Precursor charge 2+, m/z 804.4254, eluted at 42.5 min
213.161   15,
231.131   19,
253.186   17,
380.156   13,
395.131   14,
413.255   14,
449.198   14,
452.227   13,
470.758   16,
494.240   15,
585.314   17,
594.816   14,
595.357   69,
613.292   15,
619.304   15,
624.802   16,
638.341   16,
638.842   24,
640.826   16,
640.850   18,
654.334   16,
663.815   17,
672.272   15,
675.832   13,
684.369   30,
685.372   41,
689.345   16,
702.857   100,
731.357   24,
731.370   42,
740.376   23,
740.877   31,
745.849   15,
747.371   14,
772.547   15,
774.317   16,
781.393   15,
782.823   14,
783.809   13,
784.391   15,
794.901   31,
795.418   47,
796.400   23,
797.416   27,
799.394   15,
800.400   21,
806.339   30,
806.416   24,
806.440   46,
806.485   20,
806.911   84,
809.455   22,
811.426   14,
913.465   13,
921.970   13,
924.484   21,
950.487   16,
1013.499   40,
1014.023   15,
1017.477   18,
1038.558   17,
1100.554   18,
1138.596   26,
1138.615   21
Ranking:
  IRPLDVDDLTHEGK - fair
  LRPLDVDDLTHEGK - speculative
Precursor neutral mass: 1606.836 Da
Fragment matches, taking the likeliest candidate: {"449.20": "y8-NH3^2", "452.23": "y4-H2O", "595.36": "b5", "638.34": "b11^2", "638.84": "b11^2+i", "684.37": "y6", "702.86": "b12^2", "731.37": "b13^2", "781.39": "y7-H2O", "795.42": "parent-H2O^2", "799.39": "y7", "809.46": "b7", "924.48": "b8", "1013.50": "y9", "1138.62": "b10"}

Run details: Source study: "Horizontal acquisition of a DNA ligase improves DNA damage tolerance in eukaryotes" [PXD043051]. Derived from Adineta vaga. Experimental condition: material: whole animal soluble protein extract. Digestion was done with trypsin. MS/MS acquired on timsTOF Pro.